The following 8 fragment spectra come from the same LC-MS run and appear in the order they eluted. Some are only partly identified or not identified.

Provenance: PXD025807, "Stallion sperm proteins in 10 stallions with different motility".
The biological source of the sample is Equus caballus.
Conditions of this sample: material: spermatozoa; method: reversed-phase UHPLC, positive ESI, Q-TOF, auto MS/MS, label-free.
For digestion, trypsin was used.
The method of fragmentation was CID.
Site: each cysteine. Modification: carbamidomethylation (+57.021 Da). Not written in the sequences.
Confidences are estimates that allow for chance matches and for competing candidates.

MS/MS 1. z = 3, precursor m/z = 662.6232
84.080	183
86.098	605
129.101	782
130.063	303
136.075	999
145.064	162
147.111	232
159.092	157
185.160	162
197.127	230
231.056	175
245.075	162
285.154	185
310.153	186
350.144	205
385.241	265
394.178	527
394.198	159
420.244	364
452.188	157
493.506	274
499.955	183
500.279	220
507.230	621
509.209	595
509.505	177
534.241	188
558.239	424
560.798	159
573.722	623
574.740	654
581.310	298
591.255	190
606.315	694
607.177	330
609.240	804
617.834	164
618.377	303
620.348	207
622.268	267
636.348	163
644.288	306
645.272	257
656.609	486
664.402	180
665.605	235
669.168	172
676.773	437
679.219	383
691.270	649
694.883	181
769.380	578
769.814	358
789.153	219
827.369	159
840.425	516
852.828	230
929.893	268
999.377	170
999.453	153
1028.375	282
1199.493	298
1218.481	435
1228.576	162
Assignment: KREEEDDDEAYWSSVK - 90%
PTMs: none
Taxon: Equus caballus
Assigned peaks: 84.080 -> imm. K-NH3, 129.101 -> y1-H2O, 136.075 -> imm. Y, 147.111 -> y1, 159.092 -> imm. W, 394.178 -> b6 2+, 420.244 -> y4, 509.209 -> b8 2+, 534.241 -> y9-NH3 2+, 573.722 -> b9 2+, 591.255 -> y10-H2O 2+, 606.315 -> y5, 609.240 -> b10 2+, 656.609 -> p-H2O 3+, 769.380 -> y6, 840.425 -> y7, 999.377 -> b8-H2O, 1199.493 -> b10-H2O

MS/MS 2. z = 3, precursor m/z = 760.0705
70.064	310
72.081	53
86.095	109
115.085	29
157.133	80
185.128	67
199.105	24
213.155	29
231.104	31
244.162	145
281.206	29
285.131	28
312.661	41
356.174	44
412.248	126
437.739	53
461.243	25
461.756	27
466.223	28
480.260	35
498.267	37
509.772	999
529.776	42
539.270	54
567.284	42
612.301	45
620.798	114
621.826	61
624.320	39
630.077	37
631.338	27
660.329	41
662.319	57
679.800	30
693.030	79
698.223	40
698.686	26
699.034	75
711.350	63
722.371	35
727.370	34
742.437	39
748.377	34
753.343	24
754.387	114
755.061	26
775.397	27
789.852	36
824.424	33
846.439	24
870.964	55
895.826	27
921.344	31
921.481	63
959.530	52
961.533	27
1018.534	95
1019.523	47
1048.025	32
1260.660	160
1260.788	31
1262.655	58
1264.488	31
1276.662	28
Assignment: IAPEQHAVLVSDPPLSPHTNR - 90%
PTMs: none
Taxon: Equus caballus
Assigned peaks: 70.064 -> imm. P, 72.081 -> imm. V, 86.095 -> imm. L/I, 157.133 -> a2, 185.128 -> b2, 312.661 -> y5 2+, 356.174 -> y6 2+, 461.243 -> y8 2+, 480.260 -> b9 2+, 509.772 -> y9 2+, 539.270 -> b5, 567.284 -> y10 2+, 621.826 -> b12-H2O 2+, 624.320 -> y5, 660.329 -> y12 2+, 662.319 -> int PEQHAV, 698.686 -> y19 3+, 711.350 -> y6, 722.371 -> y20 3+, 754.387 -> p-NH3 3+, 824.424 -> y7, 846.439 -> b8, 921.481 -> y8, 959.530 -> b9, 1018.534 -> y9, 1260.660 -> b12

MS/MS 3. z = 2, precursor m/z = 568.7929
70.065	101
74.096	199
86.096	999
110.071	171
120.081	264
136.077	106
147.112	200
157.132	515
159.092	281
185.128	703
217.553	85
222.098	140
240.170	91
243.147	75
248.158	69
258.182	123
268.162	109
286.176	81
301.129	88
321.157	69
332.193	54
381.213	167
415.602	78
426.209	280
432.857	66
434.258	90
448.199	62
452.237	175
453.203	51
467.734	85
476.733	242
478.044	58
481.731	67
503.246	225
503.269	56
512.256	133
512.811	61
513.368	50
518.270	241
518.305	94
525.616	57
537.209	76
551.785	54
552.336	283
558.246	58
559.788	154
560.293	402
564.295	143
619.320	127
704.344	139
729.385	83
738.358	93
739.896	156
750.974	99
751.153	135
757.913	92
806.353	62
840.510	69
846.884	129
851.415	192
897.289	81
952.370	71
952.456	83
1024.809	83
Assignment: LATFWHYAK - 99%
PTMs: none
Assigned peaks: 86.096 -> imm. L/I, 110.071 -> imm. H, 120.081 -> imm. F, 136.077 -> imm. Y, 147.112 -> y1, 157.132 -> a2, 159.092 -> imm. W, 185.128 -> b2, 258.182 -> a3, 268.162 -> b3-H2O, 286.176 -> b3, 301.129 -> int HY, 381.213 -> y3, 426.209 -> y6 2+, 467.734 -> y7-H2O 2+, 476.733 -> y7 2+, 503.246 -> y8-H2O 2+, 512.256 -> y8 2+, 518.270 -> y4, 558.246 -> int WHYA, 559.788 -> p-H2O 2+, 560.293 -> p-NH3 2+, 619.320 -> b5, 704.344 -> y5, 738.358 -> b6-H2O, 851.415 -> y6, 952.456 -> y7

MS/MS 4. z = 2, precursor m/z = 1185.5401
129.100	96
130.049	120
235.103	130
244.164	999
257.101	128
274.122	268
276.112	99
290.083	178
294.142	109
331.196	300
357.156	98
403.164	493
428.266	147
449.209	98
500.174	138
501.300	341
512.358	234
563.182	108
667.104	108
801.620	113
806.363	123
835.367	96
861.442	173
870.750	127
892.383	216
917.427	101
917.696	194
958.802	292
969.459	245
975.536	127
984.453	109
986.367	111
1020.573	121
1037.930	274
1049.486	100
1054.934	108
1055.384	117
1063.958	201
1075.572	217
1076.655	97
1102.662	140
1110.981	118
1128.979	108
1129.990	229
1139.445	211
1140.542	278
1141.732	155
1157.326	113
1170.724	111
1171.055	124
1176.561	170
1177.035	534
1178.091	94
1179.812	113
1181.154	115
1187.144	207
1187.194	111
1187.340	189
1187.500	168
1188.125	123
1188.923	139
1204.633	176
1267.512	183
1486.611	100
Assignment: ICELCSCKDETLSCIGLSPK - 90%
PTMs: only the fixed ones
Taxon: Equus caballus
Assigned peaks: 244.164 -> y2, 274.122 -> b2, 331.196 -> y3, 403.164 -> b3, 501.300 -> y5, 861.442 -> y8, 984.453 -> y17 2+, 1063.958 -> b18 2+, 1075.572 -> y10, 1128.979 -> y19 2+, 1177.035 -> p-NH3 2+, 1204.633 -> y11

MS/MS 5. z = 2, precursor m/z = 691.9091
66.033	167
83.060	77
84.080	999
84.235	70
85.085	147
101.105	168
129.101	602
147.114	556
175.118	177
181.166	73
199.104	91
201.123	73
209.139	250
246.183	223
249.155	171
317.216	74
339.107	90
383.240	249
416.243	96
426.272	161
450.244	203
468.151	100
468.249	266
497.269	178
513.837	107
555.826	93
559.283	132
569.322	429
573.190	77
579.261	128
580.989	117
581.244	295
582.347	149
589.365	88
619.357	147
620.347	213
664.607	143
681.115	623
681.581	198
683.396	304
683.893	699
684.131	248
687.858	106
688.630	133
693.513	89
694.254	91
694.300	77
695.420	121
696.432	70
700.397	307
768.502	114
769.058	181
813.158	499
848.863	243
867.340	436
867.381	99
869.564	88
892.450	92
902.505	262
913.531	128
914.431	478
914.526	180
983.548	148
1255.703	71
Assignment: KLDLFANVVHVK - 90%
PTMs: none
Assigned peaks: 84.080 -> imm. K-NH3, 101.105 -> a1, 129.101 -> y1-H2O, 147.114 -> y1, 246.183 -> y2, 383.240 -> y3, 569.322 -> b10 2+, 619.357 -> y11-NH3 2+, 683.396 -> p-NH3 2+, 695.420 -> y6, 913.531 -> y8, 983.548 -> b9-NH3

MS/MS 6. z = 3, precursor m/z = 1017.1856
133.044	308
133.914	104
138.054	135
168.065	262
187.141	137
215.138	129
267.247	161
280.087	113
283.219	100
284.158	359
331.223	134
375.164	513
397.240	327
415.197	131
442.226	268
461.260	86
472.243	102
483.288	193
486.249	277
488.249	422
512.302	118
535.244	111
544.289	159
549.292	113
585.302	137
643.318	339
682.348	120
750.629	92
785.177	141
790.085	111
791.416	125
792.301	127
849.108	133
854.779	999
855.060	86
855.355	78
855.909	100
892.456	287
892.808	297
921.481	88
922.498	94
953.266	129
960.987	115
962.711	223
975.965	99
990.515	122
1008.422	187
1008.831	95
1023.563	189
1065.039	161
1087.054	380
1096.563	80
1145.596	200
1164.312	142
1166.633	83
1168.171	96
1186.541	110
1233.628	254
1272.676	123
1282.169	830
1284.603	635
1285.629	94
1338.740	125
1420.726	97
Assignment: TLCLPPPAAPPPAGVAAAIPNTSSHASLDGAK - 60%; alternatively something unlisted - 40%
Assigned peaks: 187.141 -> a2, 215.138 -> b2, 375.164 -> b3, 486.249 -> y5-NH3, 488.249 -> b4, 585.302 -> b5, 682.348 -> b6, 921.481 -> b9, 1065.039 -> y23 2+, 1272.676 -> y28-H2O 2+, 1284.603 -> y13

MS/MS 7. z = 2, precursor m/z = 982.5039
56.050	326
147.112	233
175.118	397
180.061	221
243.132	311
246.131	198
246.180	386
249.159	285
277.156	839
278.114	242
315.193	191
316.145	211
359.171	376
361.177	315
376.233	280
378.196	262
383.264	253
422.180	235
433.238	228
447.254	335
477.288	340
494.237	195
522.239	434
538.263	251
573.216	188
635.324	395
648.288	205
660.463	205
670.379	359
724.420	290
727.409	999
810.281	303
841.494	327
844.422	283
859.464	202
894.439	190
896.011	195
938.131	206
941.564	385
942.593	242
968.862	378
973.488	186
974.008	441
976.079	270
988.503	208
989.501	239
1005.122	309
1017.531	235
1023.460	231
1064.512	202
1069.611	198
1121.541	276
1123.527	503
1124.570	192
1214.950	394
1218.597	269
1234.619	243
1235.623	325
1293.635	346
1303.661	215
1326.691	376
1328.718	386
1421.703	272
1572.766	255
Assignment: YLVAVDESVHTLEDFVK - 90%
PTMs: none
Taxon: Equus caballus
Assigned peaks: 147.112 -> y1, 246.180 -> y2, 249.159 -> a2, 277.156 -> b2, 447.254 -> b4, 844.422 -> y15 2+, 973.488 -> p-H2O 2+, 974.008 -> p-NH3 2+, 988.503 -> y8, 989.501 -> y8 iso1, 1303.661 -> y11

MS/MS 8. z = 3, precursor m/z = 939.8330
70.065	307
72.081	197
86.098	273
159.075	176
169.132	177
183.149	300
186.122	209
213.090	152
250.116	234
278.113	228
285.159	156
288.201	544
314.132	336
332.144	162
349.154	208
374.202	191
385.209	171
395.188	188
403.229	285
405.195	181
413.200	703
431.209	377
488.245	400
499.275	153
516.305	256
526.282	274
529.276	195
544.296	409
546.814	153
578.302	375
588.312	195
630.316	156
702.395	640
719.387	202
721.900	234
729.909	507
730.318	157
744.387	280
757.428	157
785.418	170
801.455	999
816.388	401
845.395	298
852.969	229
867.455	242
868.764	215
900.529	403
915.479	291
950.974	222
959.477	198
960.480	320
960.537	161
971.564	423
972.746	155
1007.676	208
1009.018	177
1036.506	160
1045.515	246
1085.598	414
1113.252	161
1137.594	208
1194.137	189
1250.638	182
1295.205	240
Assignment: ETTVIWDKVTGEPLYNAVVWLDLR - 99%
PTMs: none
Taxon: Equus caballus
Assigned peaks: 70.065 -> imm. P, 72.081 -> imm. V, 86.098 -> imm. L/I, 159.075 -> int TG, 213.090 -> b2-H2O, 250.116 -> int YN-CO, 278.113 -> int YN, 288.201 -> y2, 314.132 -> b3-H2O, 332.144 -> b3, 403.229 -> y3, 413.200 -> b4-H2O, 431.209 -> b4, 488.245 -> int PLYN, 516.305 -> y4, 526.282 -> b5-H2O, 529.276 -> int WDKV, 544.296 -> b5, 578.302 -> b10-H2O 2+, 702.395 -> y5, 729.909 -> y12 2+, 785.418 -> b14 2+, 801.455 -> y6, 845.395 -> b7, 900.529 -> y7, 950.974 -> b17-NH3 2+, 959.477 -> b17 2+, 971.564 -> y8, 1009.018 -> b18 2+, 1085.598 -> y9, 1137.594 -> y19 2+, 1194.137 -> y20 2+